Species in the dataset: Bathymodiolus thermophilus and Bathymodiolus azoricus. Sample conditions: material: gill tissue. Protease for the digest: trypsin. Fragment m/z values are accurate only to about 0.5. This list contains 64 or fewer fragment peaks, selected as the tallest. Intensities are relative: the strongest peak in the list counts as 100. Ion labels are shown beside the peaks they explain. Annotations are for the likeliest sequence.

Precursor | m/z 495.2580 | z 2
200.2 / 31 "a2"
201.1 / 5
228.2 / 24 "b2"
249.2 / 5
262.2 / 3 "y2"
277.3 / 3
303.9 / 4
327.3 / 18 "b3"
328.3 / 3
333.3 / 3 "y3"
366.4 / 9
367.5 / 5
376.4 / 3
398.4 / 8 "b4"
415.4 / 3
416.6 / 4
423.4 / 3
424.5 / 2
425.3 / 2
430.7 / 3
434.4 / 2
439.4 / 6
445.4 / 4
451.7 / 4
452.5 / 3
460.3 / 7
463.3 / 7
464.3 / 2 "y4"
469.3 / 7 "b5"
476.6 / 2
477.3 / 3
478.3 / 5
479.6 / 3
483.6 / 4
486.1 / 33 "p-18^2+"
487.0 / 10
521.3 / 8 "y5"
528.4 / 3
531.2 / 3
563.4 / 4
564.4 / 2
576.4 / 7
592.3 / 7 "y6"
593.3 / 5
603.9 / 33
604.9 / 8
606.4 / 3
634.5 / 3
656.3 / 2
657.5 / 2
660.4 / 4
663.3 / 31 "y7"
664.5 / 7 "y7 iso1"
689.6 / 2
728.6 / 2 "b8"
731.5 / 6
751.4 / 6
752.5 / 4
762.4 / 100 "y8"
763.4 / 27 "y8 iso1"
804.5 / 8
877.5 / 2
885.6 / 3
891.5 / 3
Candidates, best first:
- NIVAAGMADK	very high
Modified residues: none
Elemental formula: C41H72N12O14S
Monoisotopic mass: 988.5012 Da
Backbone bonds with an ion: 7 of 9
Observed mass: 988.501 Da